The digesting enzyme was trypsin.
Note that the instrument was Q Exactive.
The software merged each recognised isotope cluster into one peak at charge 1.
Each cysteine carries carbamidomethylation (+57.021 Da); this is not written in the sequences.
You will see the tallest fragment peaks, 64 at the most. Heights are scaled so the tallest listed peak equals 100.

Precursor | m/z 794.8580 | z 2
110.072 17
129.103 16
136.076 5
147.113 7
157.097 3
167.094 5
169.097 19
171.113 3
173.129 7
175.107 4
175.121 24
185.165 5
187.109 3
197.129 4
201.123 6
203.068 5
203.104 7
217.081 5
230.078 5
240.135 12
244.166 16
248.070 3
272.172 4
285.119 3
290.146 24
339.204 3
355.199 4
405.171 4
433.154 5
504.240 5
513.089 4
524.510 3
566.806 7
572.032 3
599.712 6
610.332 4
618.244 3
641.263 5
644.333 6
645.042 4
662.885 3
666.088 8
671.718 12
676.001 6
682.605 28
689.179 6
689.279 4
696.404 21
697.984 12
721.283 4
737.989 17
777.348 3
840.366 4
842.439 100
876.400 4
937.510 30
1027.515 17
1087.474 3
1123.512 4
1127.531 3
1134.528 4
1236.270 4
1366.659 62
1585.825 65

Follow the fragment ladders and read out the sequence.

The precursor, m/z 794.8580 with charge state 2+, has neutral mass 1587.701 Da.

y series, read from the C-terminus, beginning at water plus a proton (19.018):
y1 175.121: +156.103 = R
y2 290.146: +115.025 = D
y3 405.171: +115.025 = D
y4 504.240: +99.069 = V
y? 842.439: +338.199 = a gap of unknown composition
y? 1027.515: +185.076 = a gap, perhaps A + N, or G + Q
Step from the final y ion to the whole peptide (MH+): 561.19 = a gap of unknown composition

Starting from a proton (1.007), the b series reads from the N-terminus:
b2 203.104: +202.097 = a gap, perhaps A + M, or T + T
b4 433.154: +230.050 = a gap consistent with D + D

Joining the ladders at b 433.154 and y 1027.515: 129.05 = E

Sequence with mass gaps: [gap 202.097][gap 230.050]E[gap 185.076][gap 338.199]VDDR.

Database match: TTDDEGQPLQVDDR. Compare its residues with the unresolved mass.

202.097: TT, 202.095 by calculation
230.050: DD, 230.054 by calculation
185.076: GQ, 185.080 by calculation
338.199: PLQ, 338.195 by calculation
Total: 1587.701 Da calculated, 1587.701 Da from the precursor.

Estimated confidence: almost certain, 99%
Fragment annotation: 175.121 -> y1 +R, 290.146 -> y2 +D, 405.171 -> y3 +D, 504.240 -> y4 +V, 842.439 -> y7 +PLQ, 1027.515 -> y9 +GQ, 203.104 -> b2 +TT, 433.154 -> b4 +DD, 175.107 -> a2, 339.204 -> internal-QPL